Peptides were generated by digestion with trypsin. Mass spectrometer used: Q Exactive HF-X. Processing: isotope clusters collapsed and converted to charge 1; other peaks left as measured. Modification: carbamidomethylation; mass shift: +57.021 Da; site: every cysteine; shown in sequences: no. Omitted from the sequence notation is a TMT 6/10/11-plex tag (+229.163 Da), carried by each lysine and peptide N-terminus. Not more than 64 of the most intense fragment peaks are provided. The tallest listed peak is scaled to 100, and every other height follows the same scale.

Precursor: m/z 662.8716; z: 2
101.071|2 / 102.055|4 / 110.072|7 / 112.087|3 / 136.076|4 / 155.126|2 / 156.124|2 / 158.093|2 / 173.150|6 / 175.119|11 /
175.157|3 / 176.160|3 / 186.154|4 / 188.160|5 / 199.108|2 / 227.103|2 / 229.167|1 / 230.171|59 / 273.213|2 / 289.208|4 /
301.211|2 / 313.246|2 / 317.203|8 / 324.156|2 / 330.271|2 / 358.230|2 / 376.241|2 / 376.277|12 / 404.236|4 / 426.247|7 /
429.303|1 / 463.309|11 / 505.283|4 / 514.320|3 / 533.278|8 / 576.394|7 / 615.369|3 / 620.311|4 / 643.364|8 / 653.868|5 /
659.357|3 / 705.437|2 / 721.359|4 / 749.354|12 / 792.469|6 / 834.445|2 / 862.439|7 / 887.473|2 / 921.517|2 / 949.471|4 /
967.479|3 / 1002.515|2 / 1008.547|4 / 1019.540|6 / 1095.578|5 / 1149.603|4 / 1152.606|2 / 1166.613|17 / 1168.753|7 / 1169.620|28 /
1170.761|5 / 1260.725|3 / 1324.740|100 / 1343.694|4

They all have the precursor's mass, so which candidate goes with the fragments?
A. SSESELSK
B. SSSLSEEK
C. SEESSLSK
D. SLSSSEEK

The peptide is SSESELSK (A). Number of matched b and y ions: 14 for A, 6 for B, 8 for C and 4 for D.

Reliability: confident
Assignments:
imm(E): 102.06
intact tag: 230.17
a1+: 289.21
b1+: 317.20
a2+: 376.24
y1+: 376.28
b2+: 404.24
y2+: 463.31
a3+: 505.28
b3+: 533.28
y3+: 576.39
b4+: 620.31
p-H2O++: 653.87
y4+: 705.44
a5+: 721.36
b5+: 749.35
y5+: 792.47
a6+: 834.45
b6+: 862.44
y6+: 921.52
b7+: 949.47
y7+: 1008.55
p+: 1324.74